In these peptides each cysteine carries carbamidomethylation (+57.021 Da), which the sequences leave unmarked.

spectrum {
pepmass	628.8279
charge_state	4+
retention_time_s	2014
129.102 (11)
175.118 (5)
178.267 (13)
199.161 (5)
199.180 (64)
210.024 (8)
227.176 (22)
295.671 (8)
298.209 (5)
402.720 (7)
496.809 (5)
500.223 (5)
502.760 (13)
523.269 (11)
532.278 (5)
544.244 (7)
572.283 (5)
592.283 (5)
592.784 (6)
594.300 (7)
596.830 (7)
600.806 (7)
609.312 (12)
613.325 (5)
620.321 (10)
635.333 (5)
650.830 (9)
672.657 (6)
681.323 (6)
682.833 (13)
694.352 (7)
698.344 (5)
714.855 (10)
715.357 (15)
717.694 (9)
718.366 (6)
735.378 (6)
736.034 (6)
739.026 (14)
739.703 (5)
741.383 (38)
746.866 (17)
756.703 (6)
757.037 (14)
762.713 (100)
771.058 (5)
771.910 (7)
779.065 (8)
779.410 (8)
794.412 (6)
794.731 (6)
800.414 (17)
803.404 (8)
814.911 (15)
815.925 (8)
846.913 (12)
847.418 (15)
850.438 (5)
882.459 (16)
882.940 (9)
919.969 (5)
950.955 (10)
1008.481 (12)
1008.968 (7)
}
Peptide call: IIAAKDHASIQM[Oxidation]NVAEVDRTTGR
Chance of being right: 0.99
Close rivals: none
Theoretical neutral mass: 2511.2864 Da | Precursor error: -1.5 ppm | Measured neutral mass: 2511.282 Da | Order not shown by the fragments: H7-A8, N13-V14, A15-E16, V17-D18, R19-G22
Fragment assignments:
- 175.118: y1+
- 295.671: y5++
- 402.720: y7++
- 502.760: y9++
- 609.312: y11++
- 682.833: y12++
- 746.866: y13++
- 803.404: y14++
- 846.913: y15++
- 950.955: y17++
- 1008.481: y18++
- 672.657: y18+++
- 715.357: y19+++
- 739.026: y20+++
- 762.713: y21+++
- 572.283: y21++++
- 800.414: y22+++
- 227.176: b2+
- 298.209: b3+
- 600.806: y11-NH3++
- 650.830: y12-CH4SO++
- 794.412: y14-H2O++
- 199.180: a2+
- 847.418: y15++ M+1

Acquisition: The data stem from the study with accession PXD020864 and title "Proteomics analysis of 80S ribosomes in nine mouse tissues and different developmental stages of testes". Species: Mus musculus. Sample conditions: material: liver; time: adult; extract: 80S ribosome (monosome) proteins. Enzyme: trypsin. Fragmentation was carried out by HCD, with Orbitrap Fusion Lumos as the instrument.